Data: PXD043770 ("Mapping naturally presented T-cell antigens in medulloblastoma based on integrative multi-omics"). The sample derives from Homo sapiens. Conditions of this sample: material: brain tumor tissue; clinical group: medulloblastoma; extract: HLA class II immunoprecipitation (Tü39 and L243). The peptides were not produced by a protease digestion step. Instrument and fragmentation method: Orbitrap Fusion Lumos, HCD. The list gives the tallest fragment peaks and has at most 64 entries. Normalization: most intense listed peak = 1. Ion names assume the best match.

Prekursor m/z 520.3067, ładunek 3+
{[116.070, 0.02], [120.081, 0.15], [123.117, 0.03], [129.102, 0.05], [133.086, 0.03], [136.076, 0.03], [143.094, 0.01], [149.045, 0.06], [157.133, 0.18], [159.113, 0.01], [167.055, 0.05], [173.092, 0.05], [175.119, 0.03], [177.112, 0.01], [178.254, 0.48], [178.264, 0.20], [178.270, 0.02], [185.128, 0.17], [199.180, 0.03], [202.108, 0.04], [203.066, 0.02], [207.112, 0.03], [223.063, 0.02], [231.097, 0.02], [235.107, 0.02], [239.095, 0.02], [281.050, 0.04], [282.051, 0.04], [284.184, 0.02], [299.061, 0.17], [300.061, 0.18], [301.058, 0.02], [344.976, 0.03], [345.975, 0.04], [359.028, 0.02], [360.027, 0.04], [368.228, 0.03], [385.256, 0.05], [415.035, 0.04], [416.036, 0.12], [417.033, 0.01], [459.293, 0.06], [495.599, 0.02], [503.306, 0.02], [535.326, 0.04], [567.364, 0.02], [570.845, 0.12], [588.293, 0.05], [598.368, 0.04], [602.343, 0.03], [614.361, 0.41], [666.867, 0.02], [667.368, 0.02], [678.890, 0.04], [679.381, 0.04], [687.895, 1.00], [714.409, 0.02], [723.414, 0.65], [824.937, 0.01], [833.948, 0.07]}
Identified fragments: 175.119 = y1; 385.256 = y3; 598.368 = y5; 535.326 = y9^2; 570.845 = y10^2; 614.361 = y11^2; 687.895 = y12^2; 723.414 = y13^2; 185.128 = b2; 368.228 = y3-NH3; 678.890 = y12-H2O^2; 679.381 = y12-NH3^2; 714.409 = y13-H2O^2; 157.133 = a2; 173.092 = int. AT; 207.112 = int. FS-CO; 235.107 = int. FS; 120.081 = F immonium
Plausible peptides:
- IAFSATRTINVPLR (confidence 0.99)
Molecular formula: C70H119N21O19 | Species: Homo sapiens